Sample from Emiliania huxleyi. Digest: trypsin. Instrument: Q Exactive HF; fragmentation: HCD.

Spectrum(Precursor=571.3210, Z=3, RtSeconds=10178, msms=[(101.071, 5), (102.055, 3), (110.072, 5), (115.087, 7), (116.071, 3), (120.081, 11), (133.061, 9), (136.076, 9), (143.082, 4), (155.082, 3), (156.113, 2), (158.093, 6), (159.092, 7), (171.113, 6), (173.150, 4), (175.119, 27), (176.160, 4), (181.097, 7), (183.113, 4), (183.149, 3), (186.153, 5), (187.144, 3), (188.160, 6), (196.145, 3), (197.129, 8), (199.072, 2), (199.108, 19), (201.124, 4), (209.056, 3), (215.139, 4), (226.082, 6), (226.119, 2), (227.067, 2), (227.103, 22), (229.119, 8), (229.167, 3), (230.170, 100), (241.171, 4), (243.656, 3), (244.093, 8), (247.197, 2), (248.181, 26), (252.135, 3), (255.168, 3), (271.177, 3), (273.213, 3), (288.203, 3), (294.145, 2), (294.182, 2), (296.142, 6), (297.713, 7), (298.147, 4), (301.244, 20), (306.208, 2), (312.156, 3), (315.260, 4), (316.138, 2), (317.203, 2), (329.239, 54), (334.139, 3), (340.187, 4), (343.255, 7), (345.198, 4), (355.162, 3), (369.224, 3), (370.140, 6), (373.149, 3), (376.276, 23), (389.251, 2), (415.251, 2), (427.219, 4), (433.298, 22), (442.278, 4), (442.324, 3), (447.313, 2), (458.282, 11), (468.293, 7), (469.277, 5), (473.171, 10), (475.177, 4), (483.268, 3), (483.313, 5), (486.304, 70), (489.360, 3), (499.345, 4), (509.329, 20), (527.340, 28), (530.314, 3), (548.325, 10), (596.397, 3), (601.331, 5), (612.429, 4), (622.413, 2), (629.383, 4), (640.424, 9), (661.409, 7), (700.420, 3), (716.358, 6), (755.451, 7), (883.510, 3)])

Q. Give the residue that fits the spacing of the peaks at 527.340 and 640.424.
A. Taking the difference yields 113.084, in agreement with leucine or isoleucine (L/I), residue mass 113.084.

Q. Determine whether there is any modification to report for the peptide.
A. Yes, report a TMT 6/10/11-plex tag on the N-terminus.

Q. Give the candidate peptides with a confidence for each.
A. {"[+229.1629]-VPTLDQIDDPTLR": "99%"}

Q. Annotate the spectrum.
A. 175.119: y1, 288.203: y2, 389.251: y3, 486.304: y4, 243.656: y4²⁺, 601.331: y5, 716.358: y6, 329.239: b1, 527.340: b3, 640.424: b4, 755.451: b5, 883.510: b6, 158.093: y1-NH3, 271.177: y2-NH3, 468.293: y4-H2O, 469.277: y4-NH3, 509.329: b3-H2O, 622.413: b4-H2O, 301.244: a1, 499.345: a3, 612.429: a4, 427.219: PTLD internal, 101.071: immonium Q, 230.170: tag ion

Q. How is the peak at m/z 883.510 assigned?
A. What appears at m/z 883.510 is b6, namely the first 6 residues (VPTLDQ), charge 1+.

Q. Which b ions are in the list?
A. b1, b3, b4, b5 and b6.

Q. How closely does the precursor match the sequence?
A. The expected m/z is 571.3191, making the error +3.3 ppm.